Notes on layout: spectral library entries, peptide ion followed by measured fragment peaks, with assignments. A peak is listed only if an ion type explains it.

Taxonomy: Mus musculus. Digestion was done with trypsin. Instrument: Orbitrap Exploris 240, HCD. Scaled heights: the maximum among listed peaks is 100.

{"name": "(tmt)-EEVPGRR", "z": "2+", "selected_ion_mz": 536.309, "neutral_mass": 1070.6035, "moz": [175.119, 527.796, 587.323, 488.255, 527.303, 230.170, 897.504, 359.213, 559.328, 449.253, 112.087, 741.401, 158.092, 485.294, 331.218, 157.108, 460.261, 584.362, 713.407, 468.267], "ab": [100, 54, 45, 34, 19, 18, 18, 12, 9, 9, 8, 7, 6, 6, 6, 6, 6, 6, 4, 4], "label": ["y1", "precursor-NH3++", "b3", "b2", "precursor-H2O++", "intact tag", "b6", "b1", "a3", "b6++", "imm R-NH3", "b5", "y1-NH3", "y4", "y2", "y1-H2O", "a2", "y5", "y6", "y4-NH3"]}
Confidence: 0.98

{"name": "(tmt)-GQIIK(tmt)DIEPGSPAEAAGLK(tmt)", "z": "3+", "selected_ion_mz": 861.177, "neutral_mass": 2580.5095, "moz": [557.354, 678.417, 1226.692, 985.587, 230.170, 546.381, 376.275, 688.454, 617.417, 1355.839, 613.897, 798.970, 1113.703, 817.497, 641.418, 528.334, 415.250, 888.534, 500.341, 755.454, 789.965, 947.536, 613.850, 489.359, 1129.640, 298.139, 983.055, 1468.818, 855.172, 499.841, 726.944, 169.097, 369.176, 1226.790, 883.017, 287.191, 242.113], "ab": [100, 95, 54, 44, 44, 40, 38, 37, 36, 29, 27, 27, 20, 19, 15, 15, 13, 12, 12, 12, 12, 11, 11, 11, 9, 8, 8, 8, 8, 8, 7, 7, 7, 7, 6, 6, 6], "label": ["b6++", "b8++", "y11", "y8", "intact tag", "y3", "y1", "y5", "y4", "b8", "b7++", "b11++", "b6", "y6", "b4", "b3", "b2", "y7", "a3", "b10++", "b11-H2O++", "b14++", "y11++", "y2", "y10", "int PAE", "b15++", "y13", "precursor-H2O+++", "b5++", "b9++", "int PA", "int PAEA", "b7", "b13++", "b1", "int PGS"]}
Confidence: 0.99

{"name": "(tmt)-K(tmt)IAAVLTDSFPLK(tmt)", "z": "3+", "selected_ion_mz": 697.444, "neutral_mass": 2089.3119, "moz": [586.412, 471.330, 421.796, 635.909, 376.275, 527.872, 230.170, 386.278, 120.081, 489.359, 670.420, 842.585, 679.425, 293.709, 941.654, 820.512, 578.396, 733.480, 1036.586, 935.538, 771.549, 1270.810, 1054.738, 350.758, 627.406, 626.904, 1149.669, 700.512, 294.215, 814.589, 1339.833, 217.082, 1357.847, 913.661, 569.391], "ab": [100, 59, 54, 49, 48, 33, 30, 26, 24, 22, 21, 18, 18, 15, 15, 13, 12, 11, 11, 10, 7, 7, 6, 6, 6, 5, 5, 5, 4, 3, 3, 3, 3, 3, 3], "label": ["y3", "b5++", "b4++", "b8++", "y1", "b6++", "intact tag", "b3++", "imm F", "y2", "b9-H2O++", "b4", "b9++", "y3++", "b5", "y5", "b7++", "y4", "y7", "y6", "b3", "b8", "b6", "b2++", "b8-H2O++ isotope", "b8-H2O++", "y8", "b2", "b1++", "a4", "b9-H2O", "int TD", "b9", "a5", "y3-NH3"]}
Confidence: 0.99

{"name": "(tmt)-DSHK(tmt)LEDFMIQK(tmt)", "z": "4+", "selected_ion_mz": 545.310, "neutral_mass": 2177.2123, "moz": [642.353, 428.571, 504.334, 715.887, 376.275, 617.418, 120.081, 487.307, 230.170, 463.776, 309.520, 781.407, 390.229, 285.147, 584.839, 347.215, 345.197, 477.594, 520.318, 110.071, 244.157, 486.325, 748.459, 432.229, 633.347, 358.161, 252.671], "ab": [100, 57, 51, 35, 30, 24, 19, 16, 16, 16, 14, 11, 8, 7, 6, 6, 6, 5, 5, 4, 4, 4, 3, 2, 2, 2, 1], "label": ["b7++", "b7+++", "y2", "b8++", "y1", "y3", "imm F", "y2-NH3", "intact tag", "b4++", "b4+++", "b9++", "b6+++", "b3++", "b6++", "b5+++", "b1", "b8+++", "b5++", "imm H", "y2-NH3++", "y2-H2O", "y4", "b2", "b7-H2O++", "int LED", "y2++"]}
Confidence: 0.99